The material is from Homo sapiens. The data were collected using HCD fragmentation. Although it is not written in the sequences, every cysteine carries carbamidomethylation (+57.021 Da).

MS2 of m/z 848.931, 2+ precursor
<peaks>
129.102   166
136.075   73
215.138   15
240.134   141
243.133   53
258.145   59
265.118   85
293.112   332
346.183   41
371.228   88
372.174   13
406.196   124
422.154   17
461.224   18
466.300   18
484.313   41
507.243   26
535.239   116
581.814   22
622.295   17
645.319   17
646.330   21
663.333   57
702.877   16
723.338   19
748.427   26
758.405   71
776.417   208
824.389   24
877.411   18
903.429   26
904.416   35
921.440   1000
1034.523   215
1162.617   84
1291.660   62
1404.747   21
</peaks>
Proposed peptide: YEIEKIPTTFENGR
Confidence: 99%
Also possible: nothing close
Mods: none
Chemical formula: C76H117N19O25
Share of listed intensity explained: 94%
Bonds covered: 9 of 13
Protein match: Apolipoprotein D (APOD, P05090)
Location: 47-60
Protein's organism: Homo sapiens
Order not shown by the fragments: Y1-E2, F10-E11, N12-R14
Fragment ions:
136.075: immonium Y
215.138: int(EI-CO)
240.134: int(EK-H2O)
243.133: int(EI)
258.145: int(EK)
265.118: a2
293.112: b2
346.183: y3
371.228: int(IEK)
372.174: int(EIE)
406.196: b3
461.224: y8^2
484.313: int(IEKI)
507.243: a4
535.239: b4
581.814: y10^2
622.295: y5
645.319: b5-H2O
646.330: y11^2
663.333: b5
702.877: y12^2
723.338: y6
748.427: a6
758.405: b6-H2O
776.417: b6
824.389: y7
903.429: y8-H2O
904.416: y8-NH3
921.440: y8
1034.523: y9
1162.617: y10
1291.660: y11
1404.747: y12